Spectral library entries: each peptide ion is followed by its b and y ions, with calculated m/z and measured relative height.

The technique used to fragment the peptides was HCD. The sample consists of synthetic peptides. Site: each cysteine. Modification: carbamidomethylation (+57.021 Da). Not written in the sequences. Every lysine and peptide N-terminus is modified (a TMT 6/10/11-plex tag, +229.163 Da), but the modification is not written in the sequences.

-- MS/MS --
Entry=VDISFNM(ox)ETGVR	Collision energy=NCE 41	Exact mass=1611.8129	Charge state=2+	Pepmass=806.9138
175.12 | 0.47 y1;
274.19 | 0.03 y2;
329.24 | 0.23 b1;
331.21 | 0.20 y3;
432.26 | 0.37 y4;
444.27 | 1.00 b2;
557.35 | 0.24 b3;
561.30 | 0.11 y5;
644.38 | 0.34 b4;
791.45 | 0.20 b5;
905.49 | 0.25 b6

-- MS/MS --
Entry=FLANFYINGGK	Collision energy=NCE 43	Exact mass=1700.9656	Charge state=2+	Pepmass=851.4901
376.28 | 0.14 y1;
377.24 | 1.00 b1;
433.30 | 0.17 y2;
490.32 | 0.93 y3;
561.36 | 0.37 b3;
604.36 | 0.35 y4;
675.40 | 0.55 b4;
717.45 | 0.17 y5;
822.47 | 0.29 b5;
880.51 | 0.10 y6;
985.53 | 0.18 b6;
1027.58 | 0.03 y7;
1098.62 | 0.03 b7;
1141.62 | 0.04 y8;
1212.66 | 0.07 y9

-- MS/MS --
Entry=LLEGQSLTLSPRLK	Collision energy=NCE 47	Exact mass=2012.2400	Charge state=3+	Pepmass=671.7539
343.25 | 1.00 b1;
371.76 | 0.07 y4(2+);
376.28 | 0.61 y1;
415.28 | 0.02 y5(2+);
456.34 | 0.56 b2;
471.82 | 0.02 y6(2+);
489.36 | 0.43 y2;
522.34 | 0.02 y7(2+);
585.38 | 0.58 b3;
622.40 | 0.02 y9(2+);
642.40 | 0.28 b4;
714.94 | 0.05 y11(2+);
770.46 | 0.38 b5;
779.46 | 0.03 y12(2+);
836.00 | 0.02 y13(2+);
857.49 | 0.29 b6;
942.63 | 0.07 y6;
970.58 | 0.05 b7;
1043.68 | 0.09 y7;
1071.62 | 0.07 b8;
1156.76 | 0.04 y8;
1243.79 | 0.07 y9;
1271.74 | 0.04 b10;
1428.87 | 0.04 y11;
1557.92 | 0.02 y12

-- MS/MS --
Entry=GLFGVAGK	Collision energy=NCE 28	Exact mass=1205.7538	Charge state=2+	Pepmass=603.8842
287.19 | 0.31 b1;
376.28 | 0.16 y1;
400.28 | 1.00 b2;
433.30 | 0.57 y2;
504.33 | 0.90 y3;
547.34 | 0.86 b3;
660.42 | 1.00 y5;
703.43 | 0.64 b5;
774.47 | 0.47 b6;
807.49 | 0.82 y6;
831.49 | 0.11 b7

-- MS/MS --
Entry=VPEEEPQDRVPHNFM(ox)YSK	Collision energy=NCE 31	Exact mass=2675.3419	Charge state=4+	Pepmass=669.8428
313.69 | 0.01 y3(2+);
329.24 | 0.34 b1;
376.28 | 0.22 y1;
387.21 | 0.08 y4(2+);
460.74 | 0.09 y5(2+);
463.31 | 0.62 y2;
508.60 | 0.07 y10(3+);
517.76 | 0.06 y6(2+);
548.28 | 0.33 b12(3+);
555.33 | 0.16 b3;
586.29 | 1.00 y7(2+);
621.98 | 0.40 y13(3+);
626.37 | 0.81 y3;
634.82 | 0.10 y8(2+);
635.32 | 0.59 b14(3+);
655.33 | 0.20 b9(2+);
665.00 | 0.09 y14(3+);
684.35 | 0.60 y9(2+);
704.87 | 0.47 b10(2+);
708.01 | 0.06 y15(3+);
738.69 | 0.09 b16(3+);
753.39 | 0.09 b11(2+);
767.70 | 0.03 b17(3+);
773.41 | 0.35 y4;
783.38 | 0.23 y17(3+);
813.42 | 0.52 b5;
819.92 | 0.04 y11(2+);
821.92 | 0.69 b12(2+);
878.94 | 0.23 b13(2+);
883.95 | 0.04 y12(2+);
920.47 | 0.17 y5;
932.47 | 0.17 y13(2+);
952.48 | 0.08 b14(2+);
1034.52 | 0.05 y6;
1153.56 | 0.08 b8

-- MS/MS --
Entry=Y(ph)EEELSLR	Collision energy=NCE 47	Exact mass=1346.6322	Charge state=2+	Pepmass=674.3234
175.12 | 1.00 y1;
288.20 | 0.13 y2;
375.24 | 0.15 y3;
473.20 | 0.31 b1;
488.32 | 0.24 y4;
602.24 | 0.34 b2;
617.36 | 0.14 y5;
731.29 | 0.46 b3;
746.40 | 0.09 y6;
860.33 | 0.49 b4;
875.45 | 0.05 y7;
973.41 | 0.06 b5